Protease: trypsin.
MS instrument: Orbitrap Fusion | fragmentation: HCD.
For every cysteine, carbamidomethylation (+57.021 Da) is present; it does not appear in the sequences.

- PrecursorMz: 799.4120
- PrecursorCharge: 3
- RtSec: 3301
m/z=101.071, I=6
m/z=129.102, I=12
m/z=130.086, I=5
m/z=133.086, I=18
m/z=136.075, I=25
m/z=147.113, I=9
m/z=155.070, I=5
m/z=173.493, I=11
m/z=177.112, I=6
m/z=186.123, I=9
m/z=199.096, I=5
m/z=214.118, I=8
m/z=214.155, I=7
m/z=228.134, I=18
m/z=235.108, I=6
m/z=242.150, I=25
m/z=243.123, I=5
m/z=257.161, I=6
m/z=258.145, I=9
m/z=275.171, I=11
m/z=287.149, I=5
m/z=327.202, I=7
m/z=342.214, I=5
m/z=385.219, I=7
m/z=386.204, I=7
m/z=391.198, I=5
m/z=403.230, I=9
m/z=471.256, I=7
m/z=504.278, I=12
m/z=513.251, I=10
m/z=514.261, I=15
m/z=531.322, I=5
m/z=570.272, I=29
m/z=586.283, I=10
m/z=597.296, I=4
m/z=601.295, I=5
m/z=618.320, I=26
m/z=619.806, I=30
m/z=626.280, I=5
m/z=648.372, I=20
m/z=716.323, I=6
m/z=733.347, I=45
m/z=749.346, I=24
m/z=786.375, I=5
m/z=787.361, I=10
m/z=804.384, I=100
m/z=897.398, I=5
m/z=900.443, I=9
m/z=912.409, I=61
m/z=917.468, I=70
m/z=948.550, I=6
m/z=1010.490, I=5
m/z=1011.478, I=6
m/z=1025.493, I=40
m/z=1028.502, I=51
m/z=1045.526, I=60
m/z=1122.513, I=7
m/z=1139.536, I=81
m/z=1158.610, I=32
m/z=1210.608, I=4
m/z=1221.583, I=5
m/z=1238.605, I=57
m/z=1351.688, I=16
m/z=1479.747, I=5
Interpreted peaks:
147.11: y(1)
275.17: y(2)
403.23: y(3)
504.28: y(4)
618.32: y(5)
733.35: y(6)
804.38: y(7)
917.47: y(8)
1045.53: y(9)
1158.61: y(10)
342.21: b(4)
471.26: b(5)
586.28: b(6)
749.35: b(7)
912.41: b(8)
1025.49: b(9)
513.25: b(9) 2+
1139.54: b(10)
570.27: b(10) 2+
1238.61: b(11)
619.81: b(11) 2+
1351.69: b(12)
1479.75: b(13)
129.10: y(1)-H2O
130.09: y(1)-NH3
257.16: y(2)-H2O
258.15: y(2)-NH3
385.22: y(3)-H2O
386.20: y(3)-NH3
601.30: y(5)-NH3
716.32: y(6)-NH3
786.38: y(7)-H2O
787.36: y(7)-NH3
900.44: y(8)-NH3
1028.50: y(9)-NH3
514.26: y(9)-H2O 2+
1122.51: b(10)-NH3
1221.58: b(11)-NH3
1210.61: a(11)
186.12: int. NV-CO
214.12: int. NV
214.16: int. IQ-CO
228.13: int. LN
242.15: int. IQ
327.20: int. LNV
391.20: int. YLN
101.07: Q immonium
136.08: Y immonium
Likeliest peptide: KAAAEDYYLNVIQIADNTQQK
Assignment confidence: 0.99
Also possible: none in contention
Formula: C105H166N28O36; Backbone bonds with an ion: 17 of 20; Residues whose order the peaks leave open: K1-A4